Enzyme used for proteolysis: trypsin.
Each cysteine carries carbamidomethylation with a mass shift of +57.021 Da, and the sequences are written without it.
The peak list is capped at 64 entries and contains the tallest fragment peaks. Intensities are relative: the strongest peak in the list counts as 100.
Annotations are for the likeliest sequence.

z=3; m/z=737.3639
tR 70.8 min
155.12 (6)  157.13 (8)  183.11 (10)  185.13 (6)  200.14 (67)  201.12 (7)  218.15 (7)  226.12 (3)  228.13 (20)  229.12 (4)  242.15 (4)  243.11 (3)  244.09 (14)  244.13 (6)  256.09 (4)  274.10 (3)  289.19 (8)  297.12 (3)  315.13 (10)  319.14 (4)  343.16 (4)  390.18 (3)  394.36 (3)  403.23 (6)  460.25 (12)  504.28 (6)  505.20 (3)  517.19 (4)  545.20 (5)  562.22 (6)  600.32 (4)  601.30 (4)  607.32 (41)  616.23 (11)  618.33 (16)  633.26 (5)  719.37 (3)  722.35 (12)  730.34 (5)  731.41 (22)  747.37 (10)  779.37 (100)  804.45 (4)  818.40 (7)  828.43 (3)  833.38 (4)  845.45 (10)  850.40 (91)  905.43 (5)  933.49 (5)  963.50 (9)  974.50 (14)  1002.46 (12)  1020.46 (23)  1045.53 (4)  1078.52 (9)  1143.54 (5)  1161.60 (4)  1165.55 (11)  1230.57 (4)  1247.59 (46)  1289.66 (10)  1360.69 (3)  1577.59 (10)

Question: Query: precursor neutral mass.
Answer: 2209.070 Da, found by subtracting 1.00728 from the m/z and multiplying the difference by 3.

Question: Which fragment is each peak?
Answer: {"218.15": "y2", "289.19": "y3", "403.23": "y4", "460.25": "y5", "607.32": "y6", "722.35": "y7", "779.37": "y8", "850.40": "y9", "963.50": "y10", "1078.52": "y11", "1165.55": "y12", "228.13": "b2", "343.16": "b3", "618.33": "b5", "731.41": "b6", "845.45": "b7", "974.50": "b8", "1045.53": "b9", "1247.59": "b11", "201.12": "y2-17", "833.38": "y9-17", "600.32": "b5-18", "601.30": "b5-17", "828.43": "b7-17", "1230.57": "b11-17", "200.14": "a2", "157.13": "internal LA-28", "185.13": "internal LA", "229.12": "internal ID", "242.15": "internal LAG", "243.11": "internal GNA", "244.09": "internal NE", "244.13": "internal DK", "256.09": "internal ASD-18", "274.10": "internal ASD", "297.12": "internal NEA-18", "315.13": "internal NEA", "319.14": "internal FGN", "390.18": "internal FGNA", "504.28": "internal IDKF"}

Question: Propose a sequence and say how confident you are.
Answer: NIDKFINEASDLAGDFGNAAK, probability 99%

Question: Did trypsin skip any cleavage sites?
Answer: 1; cleavage was missed after K4.

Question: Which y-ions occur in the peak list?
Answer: y2, y3, y4, y5, y6, y7, y8, y9, y10, y11 and y12.

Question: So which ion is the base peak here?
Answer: m/z 779.37 is identified as y8, representing the last 8 residues (GDFGNAAK), charge 1+.

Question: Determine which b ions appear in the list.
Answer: b2, b3, b5, b6, b7, b8, b9 and b11.